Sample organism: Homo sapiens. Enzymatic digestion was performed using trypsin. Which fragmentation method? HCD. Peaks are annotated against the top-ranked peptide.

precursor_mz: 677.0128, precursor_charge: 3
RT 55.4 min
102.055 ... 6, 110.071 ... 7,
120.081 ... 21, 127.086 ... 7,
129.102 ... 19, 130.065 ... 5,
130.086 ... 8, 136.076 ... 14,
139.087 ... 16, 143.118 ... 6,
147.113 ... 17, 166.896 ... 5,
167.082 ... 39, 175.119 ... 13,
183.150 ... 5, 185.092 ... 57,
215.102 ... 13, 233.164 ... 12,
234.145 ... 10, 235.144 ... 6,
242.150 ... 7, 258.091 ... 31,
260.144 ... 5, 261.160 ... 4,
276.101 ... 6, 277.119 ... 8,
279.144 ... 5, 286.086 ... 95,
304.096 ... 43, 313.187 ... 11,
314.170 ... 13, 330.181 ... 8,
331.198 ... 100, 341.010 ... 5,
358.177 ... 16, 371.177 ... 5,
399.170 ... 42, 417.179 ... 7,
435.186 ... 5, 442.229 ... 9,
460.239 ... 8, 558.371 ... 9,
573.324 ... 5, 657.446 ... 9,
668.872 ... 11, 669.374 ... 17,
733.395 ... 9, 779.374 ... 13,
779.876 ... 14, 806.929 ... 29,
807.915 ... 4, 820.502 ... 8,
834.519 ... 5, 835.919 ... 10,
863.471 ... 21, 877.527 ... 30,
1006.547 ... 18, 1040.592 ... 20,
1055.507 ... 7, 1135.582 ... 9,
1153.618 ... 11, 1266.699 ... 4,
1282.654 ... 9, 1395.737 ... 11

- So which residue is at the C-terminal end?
  K, lysine.

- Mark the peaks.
  102.055  imm(E)
120.081  imm(F)
129.102  y1-H2O
130.086  y1-NH3
147.113  y1
167.082  int. PS-H2O
185.092  int. PS
233.164  int. LF-CO
234.145  y2
261.160  int. LF
276.101  a2
277.119  int. FE
286.086  b2-H2O
304.096  b2
313.187  y3-H2O
314.170  y3-NH3
331.198  y3
399.170  b3-H2O
417.179  b3
442.229  y4-H2O
460.239  y4
573.324  y5
668.872  y12 2+
669.374  y12 2+ iso1
733.395  y13 2+
806.929  y14 2+
863.471  y15 2+

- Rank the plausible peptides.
  [+43.0058]-EMLFEGGPRPWILEPSK
Match probability: 99%

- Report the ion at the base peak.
  The peak at m/z 331.198 is assigned to y3, which represents the last 3 residues (PSK), charge 1+.

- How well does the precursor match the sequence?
  We calculate m/z 677.0119, so the error is +1.3 ppm.